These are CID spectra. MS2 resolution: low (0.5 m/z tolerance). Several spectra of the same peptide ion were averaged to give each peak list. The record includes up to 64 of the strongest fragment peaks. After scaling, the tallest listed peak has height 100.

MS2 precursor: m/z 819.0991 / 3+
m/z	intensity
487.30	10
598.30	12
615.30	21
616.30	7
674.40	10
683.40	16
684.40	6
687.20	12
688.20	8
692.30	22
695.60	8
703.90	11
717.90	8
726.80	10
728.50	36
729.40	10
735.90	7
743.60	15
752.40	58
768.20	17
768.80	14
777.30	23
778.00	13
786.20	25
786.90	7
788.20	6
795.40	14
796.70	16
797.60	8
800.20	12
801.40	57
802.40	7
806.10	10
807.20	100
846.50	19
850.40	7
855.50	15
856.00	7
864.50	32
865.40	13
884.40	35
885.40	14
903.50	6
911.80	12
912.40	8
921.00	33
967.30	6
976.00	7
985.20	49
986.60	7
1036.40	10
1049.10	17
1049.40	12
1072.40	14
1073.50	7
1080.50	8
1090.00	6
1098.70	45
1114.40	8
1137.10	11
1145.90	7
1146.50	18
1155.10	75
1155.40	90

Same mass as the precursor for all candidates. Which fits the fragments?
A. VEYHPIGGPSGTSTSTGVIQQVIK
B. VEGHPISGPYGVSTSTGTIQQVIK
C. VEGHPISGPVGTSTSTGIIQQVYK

A fits best. Count the b and y ions that match: 18 for A, 12 for B and 10 for C.

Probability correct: 99%
Fragment assignments: y4 = 487.30, b12++ or y5-NH3 = 598.30, y5 = 615.30, y5 isotope = 616.30, b14-H2O++ = 683.40, b14++ = 692.30, b15-H2O++ = 726.80, y6 = 728.50, y6 isotope = 729.40, b15++ = 735.90, b16-H2O++ = 777.30, b16++ or y23+++ = 786.20, b18-H2O++ = 855.50, b18++ = 864.50, y8 = 884.40, y8 isotope = 885.40, b19++ = 921.00, b20-H2O++ = 976.00, b20++ = 985.20, b21++ = 1049.10, y10 = 1072.40, y10 isotope = 1073.50, b22++ = 1098.70, y22++ = 1114.40, b23++ = 1155.40